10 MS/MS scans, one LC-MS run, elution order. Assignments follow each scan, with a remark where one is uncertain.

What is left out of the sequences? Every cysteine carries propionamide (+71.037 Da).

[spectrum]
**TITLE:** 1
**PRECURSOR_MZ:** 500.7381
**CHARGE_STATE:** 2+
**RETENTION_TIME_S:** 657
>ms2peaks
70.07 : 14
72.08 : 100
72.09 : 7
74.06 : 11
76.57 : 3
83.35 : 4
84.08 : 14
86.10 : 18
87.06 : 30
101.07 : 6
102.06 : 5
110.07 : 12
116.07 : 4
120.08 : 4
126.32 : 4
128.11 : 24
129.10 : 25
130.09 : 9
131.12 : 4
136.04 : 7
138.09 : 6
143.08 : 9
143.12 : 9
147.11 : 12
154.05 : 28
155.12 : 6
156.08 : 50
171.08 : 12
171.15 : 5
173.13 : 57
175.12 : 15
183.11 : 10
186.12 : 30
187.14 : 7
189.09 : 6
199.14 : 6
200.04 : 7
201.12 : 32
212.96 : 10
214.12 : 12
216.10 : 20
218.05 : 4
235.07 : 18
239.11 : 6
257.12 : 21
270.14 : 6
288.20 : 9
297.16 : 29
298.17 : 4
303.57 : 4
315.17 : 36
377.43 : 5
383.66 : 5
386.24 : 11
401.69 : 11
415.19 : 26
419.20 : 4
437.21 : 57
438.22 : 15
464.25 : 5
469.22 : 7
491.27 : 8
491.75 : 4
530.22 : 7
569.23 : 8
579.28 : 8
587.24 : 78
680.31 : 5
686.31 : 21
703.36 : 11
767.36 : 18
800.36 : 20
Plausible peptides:
1) VTNVGDGTTH | 0.99
Interpreted peaks:
imm. V	72.08
imm. T	74.06
imm. N	87.06
imm. H	110.07
y1+	156.08
a2+	173.13
b2-H2O+	183.11
int. NV-CO	186.12
b2+	201.12
int. NV	214.12
int. TN	216.10
y2-H2O+	239.11
y2+	257.12
b3-H2O+	297.16
b3+	315.17
y4+	415.19
y5+	530.22
y6-H2O+	569.23
y6+	587.24
y7+	686.31
y8+	800.36

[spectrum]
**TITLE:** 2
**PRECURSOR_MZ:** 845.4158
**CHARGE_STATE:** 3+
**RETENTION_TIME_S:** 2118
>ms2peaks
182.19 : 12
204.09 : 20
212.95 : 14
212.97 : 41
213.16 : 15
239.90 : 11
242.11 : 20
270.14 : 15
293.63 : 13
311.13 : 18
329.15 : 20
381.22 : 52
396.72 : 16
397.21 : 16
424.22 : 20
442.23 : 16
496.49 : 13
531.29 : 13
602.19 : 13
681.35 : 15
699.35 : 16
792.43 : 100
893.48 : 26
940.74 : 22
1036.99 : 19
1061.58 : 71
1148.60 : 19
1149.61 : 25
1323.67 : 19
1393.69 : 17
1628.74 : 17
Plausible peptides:
1) ATSSLSTSGISM[Oxidation]ASSSPATPSNIPHK isolated at M+2 | 0.90
Interpreted peaks:
b3-H2O+	242.11
int. PAT	270.14
b4-H2O+	329.15
y3+	381.22
y7++	396.72
b5-H2O+	442.23
y10++	531.29
y7+	792.43
y8+	893.48
y21++	1036.99
y10+	1061.58
y11+	1148.60
y11+ iso1	1149.61
y14+	1393.69

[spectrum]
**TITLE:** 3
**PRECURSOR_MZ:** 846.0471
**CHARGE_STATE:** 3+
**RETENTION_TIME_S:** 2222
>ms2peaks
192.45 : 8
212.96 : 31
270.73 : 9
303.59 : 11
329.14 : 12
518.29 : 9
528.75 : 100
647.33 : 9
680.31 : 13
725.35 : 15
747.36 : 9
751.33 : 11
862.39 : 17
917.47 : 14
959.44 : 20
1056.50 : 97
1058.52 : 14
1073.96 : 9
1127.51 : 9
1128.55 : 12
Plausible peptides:
1) EEAQEAAAGNDPGPAAPPDGGDETLR isolated at M+1 | 0.60
2) something else | 0.40
Interpreted peaks:
int. EAQ	329.14
y4+	518.29
y10++	528.75
y15++	725.35
y7+	747.36
y8+	862.39
y9+	959.44
y10+	1056.50

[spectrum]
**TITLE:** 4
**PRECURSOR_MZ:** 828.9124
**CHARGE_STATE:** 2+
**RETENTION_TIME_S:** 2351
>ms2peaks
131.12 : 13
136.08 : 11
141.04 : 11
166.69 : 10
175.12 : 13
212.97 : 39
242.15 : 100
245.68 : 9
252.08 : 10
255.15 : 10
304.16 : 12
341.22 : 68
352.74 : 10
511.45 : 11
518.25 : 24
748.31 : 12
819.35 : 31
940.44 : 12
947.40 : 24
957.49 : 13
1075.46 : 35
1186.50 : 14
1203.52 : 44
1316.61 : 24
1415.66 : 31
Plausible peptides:
1) IQVLQQQADDAE[Methyl]ER | 0.75
2) IQVLQQQADDAEE[Methyl]R | 0.10
3) something else | 0.15
The doubt is over which residue is modified.
Interpreted peaks (best match):
y1+	175.12
b2+	242.15
y2+	304.16
b3+	341.22
y4+	518.25
y6+	748.31
y7+	819.35
y8+	947.40
y9+	1075.46
y10-NH3+	1186.50
y10+	1203.52
y11+	1316.61
y12+	1415.66

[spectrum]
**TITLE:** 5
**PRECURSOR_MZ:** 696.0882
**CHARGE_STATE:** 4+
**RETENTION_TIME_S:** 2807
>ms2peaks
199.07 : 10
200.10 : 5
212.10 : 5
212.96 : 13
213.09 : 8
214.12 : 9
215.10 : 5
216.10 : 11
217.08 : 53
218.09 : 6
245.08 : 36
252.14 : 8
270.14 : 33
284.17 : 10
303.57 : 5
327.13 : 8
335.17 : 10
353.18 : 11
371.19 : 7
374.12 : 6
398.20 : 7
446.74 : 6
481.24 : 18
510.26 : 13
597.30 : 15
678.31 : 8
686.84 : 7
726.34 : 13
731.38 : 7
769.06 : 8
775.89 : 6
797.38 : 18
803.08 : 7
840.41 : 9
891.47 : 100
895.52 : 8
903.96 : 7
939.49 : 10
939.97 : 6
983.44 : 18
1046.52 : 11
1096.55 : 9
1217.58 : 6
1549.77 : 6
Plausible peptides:
1) DEETNVDVAEKPKEVIDAAESPEHK isolated at M+2 | 0.95
Interpreted peaks:
a2+	217.08
a2+ iso1	218.09
b2+	245.08
y2+	284.17
int. IDAA	371.19
b3+	374.12
y4+	510.26
y5+	597.30
y6+	726.34
y21+++	769.06
y7+	797.38
y16++	903.96
y17++	939.49
y9+	983.44
y19++	1046.52
y14+	1549.77

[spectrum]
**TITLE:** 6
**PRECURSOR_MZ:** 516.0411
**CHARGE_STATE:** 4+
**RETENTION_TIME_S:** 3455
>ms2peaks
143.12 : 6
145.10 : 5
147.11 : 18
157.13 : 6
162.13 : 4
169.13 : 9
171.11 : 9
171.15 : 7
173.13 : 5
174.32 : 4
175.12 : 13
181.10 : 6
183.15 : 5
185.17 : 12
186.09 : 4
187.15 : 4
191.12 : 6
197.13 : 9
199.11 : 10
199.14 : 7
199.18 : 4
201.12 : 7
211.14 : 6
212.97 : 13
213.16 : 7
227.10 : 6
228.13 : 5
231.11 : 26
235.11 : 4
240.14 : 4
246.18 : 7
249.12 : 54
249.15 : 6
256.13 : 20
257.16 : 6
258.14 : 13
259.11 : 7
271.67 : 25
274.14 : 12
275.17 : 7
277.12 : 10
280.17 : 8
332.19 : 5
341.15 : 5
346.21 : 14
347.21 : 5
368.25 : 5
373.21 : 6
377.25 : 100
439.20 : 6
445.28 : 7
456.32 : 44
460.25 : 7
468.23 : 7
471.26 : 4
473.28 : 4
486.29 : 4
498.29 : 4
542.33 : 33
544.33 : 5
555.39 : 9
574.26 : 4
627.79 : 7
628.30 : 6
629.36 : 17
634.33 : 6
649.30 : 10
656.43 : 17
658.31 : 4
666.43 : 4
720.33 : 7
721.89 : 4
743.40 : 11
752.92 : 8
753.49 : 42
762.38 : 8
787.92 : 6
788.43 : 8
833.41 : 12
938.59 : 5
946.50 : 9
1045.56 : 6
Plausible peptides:
1) SSVVLAGPEHVELLSPVAQK isolated at M+1 | 0.90
Interpreted peaks:
y1+	147.11
b3-H2O+	256.13
y2-H2O+	257.16
y2-NH3+	258.14
y5++	271.67
b3+	274.14
y2+	275.17
y3+	346.21
b4+	373.21
y4+	445.28
b5+	486.29
y5+	542.33
y6+	629.36
y14-H2O++	743.40
y15++	787.92
y15++ iso1	788.43

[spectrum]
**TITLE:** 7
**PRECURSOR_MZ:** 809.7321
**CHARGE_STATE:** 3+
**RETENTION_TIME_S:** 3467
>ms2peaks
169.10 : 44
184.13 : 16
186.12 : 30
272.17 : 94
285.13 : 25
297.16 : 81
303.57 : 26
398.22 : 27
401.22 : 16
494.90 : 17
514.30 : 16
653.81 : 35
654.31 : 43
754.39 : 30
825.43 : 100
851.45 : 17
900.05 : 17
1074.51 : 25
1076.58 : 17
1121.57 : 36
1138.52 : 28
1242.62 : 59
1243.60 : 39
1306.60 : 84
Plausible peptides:
1) FHILN[Deamidated]QAPAQPASDM[Oxidation]FQLEPR | 0.55
2) FHILNQ[Deamidated]APAQPASDM[Oxidation]FQLEPR | 0.30
The doubt is over which residue is modified.
Interpreted peaks (best match):
int. AP	169.10
y2+	272.17
b2+	285.13
int. QAP	297.16
b3+	398.22
y3+	401.22
y4+	514.30
y11++	653.81
y11++ iso1	654.31
b6+	754.39
b7+	825.43
b10+	1121.57
y9+	1138.52
y11-CH4SO+	1242.62
y11+	1306.60

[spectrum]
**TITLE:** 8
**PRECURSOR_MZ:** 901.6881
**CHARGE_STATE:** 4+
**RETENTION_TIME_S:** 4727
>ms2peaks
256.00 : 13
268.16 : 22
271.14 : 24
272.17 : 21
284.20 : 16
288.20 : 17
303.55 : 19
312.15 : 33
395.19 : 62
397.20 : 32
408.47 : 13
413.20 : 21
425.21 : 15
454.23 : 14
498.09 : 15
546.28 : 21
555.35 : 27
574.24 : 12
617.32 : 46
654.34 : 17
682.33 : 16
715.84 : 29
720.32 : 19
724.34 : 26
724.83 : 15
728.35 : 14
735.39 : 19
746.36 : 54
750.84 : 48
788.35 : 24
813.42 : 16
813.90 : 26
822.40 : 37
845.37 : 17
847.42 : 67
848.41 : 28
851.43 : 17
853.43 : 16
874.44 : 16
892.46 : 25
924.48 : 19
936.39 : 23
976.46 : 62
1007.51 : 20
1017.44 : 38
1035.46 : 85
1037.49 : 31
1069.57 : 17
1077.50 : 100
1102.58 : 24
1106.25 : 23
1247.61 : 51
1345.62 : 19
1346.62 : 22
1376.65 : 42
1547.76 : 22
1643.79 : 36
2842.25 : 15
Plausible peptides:
1) GLLSDSM[Oxidation]TDVPVDTAVAAQAPAVEGLTETEAEELR isolated at M+2 | 0.60
2) GLLSDSM[Oxidation]TDVPVDTAVAAQ[Deamidated]APAVEGLTETEAEELR isolated at M+1 | 0.30
Either deamidation, or the instrument picked a heavier isotope.
Interpreted peaks (best match):
int. PAV	268.16
int. AAQ	271.14
b3+	284.20
y2+	288.20
int. DVP	312.15
int. PAVE	397.20
int. TDVP	413.20
int. PAVEG	454.23
y4+	546.28
y5+	617.32
b7+	720.32
y6-H2O+	728.35
y6+	746.36
y15-H2O++	813.42
y15-NH3++	813.90
y15++	822.40
y7+	847.42
b9+	936.39
y8+	976.46
b10-H2O+	1017.44
b10+	1035.46
y9+	1077.50
y11+	1247.61
b13+	1346.62
y12+	1376.65
y15+	1643.79

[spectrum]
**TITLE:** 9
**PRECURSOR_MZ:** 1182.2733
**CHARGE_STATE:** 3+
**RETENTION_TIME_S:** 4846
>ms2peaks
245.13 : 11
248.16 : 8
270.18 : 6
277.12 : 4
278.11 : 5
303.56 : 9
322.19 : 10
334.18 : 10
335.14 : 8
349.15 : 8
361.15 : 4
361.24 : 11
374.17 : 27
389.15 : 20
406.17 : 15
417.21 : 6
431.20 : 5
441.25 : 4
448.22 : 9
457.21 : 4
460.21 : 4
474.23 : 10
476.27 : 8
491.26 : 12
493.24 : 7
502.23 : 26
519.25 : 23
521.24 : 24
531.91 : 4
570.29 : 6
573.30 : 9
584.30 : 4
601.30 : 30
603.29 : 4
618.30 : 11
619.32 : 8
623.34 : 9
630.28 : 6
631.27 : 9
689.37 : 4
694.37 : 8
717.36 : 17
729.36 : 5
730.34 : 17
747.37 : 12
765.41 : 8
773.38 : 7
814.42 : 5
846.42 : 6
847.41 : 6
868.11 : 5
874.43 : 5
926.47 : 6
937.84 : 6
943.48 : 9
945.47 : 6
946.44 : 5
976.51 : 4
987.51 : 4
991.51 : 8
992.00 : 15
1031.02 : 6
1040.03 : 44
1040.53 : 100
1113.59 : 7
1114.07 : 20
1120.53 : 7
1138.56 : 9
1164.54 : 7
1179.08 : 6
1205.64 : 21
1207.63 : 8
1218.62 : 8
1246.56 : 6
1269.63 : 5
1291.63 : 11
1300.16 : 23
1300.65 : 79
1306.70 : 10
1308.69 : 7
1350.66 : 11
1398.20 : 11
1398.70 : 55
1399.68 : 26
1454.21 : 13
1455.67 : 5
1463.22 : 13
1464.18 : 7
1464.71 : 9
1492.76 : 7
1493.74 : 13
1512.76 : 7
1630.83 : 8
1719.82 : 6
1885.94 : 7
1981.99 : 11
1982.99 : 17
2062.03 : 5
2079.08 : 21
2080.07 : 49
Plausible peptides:
1) ANYGLVEPVPFEFPPPSAHWTPETLAAFDLTK isolated at M+3 | 0.90
Interpreted peaks:
int. PF	245.13
y2+	248.16
int. GLV	270.18
int. FE	277.12
int. NY	278.11
int. YGL	334.18
int. NYG	335.14
b3+	349.15
y3+	361.24
int. PFE	374.17
b4-NH3+	389.15
b4+	406.17
int. PVPF	441.25
int. NYGL	448.22
y4+	476.27
a5+	491.26
b5-NH3+	502.23
b5+	519.25
int. PFEF	521.24
int. PVPFE	570.29
b6-NH3+	601.30
y5+	623.34
y6+	694.37
int. PVPFEF	717.36
b7-H2O+	729.36
b7-NH3+	730.34
b7+	747.37
y7+	765.41
b9-NH3+	926.47
b9+	943.48
y18++	991.51
y19-H2O++	1031.02
y19++	1040.03
b10+	1040.53
y11+	1205.64
y23-NH3++	1291.63
y23++	1300.16
y23++ iso1	1300.65
y12+	1306.70
y25++	1398.20
y25++ iso1	1398.70
y26-NH3++	1454.21
y13+	1492.76
y18+	1981.99
y18+ iso1	1982.99
y19-NH3+	2062.03
y19+	2079.08
y19+ iso1	2080.07

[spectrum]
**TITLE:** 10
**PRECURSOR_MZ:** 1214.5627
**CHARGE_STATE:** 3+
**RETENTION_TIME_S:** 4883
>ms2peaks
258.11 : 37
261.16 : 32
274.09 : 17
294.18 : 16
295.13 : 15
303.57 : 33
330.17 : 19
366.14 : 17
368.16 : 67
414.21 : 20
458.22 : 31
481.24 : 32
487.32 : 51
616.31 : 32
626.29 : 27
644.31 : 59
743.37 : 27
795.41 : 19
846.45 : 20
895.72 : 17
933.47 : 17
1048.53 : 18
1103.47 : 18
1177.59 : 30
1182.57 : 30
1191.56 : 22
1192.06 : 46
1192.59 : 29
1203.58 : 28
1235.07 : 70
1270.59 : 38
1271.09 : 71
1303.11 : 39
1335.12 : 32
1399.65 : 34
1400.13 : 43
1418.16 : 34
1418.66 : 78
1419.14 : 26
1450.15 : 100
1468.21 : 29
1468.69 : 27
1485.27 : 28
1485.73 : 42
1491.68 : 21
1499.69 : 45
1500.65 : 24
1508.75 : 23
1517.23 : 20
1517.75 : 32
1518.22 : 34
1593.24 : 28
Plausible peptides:
1) SLEQWVTEEASCLCAAFADQAGRPFSPMDLLN | 0.90
Interpreted peaks:
b3+	330.17
b4+	458.22
a5+	616.31
b5-H2O+	626.29
b5+	644.31
b6+	743.37
y21++	1191.56
y21++ iso1	1192.06
y22++	1235.07
y23++	1270.59
y23++ iso1	1271.09
y24++	1335.12
b25-H2O++	1418.16
b25-H2O++ iso1	1418.66
y26++	1450.15
y27++	1499.69

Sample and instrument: The sample material stems from Bos taurus. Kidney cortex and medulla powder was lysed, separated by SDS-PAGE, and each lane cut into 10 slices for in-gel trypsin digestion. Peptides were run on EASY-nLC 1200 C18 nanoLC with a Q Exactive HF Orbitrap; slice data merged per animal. Experimental condition: strain: German Holstein; material: kidney cortex and medulla; medium: total mixed ration, 15% crude protein. Digestion was done with trypsin. Data acquired on Q Exactive HF.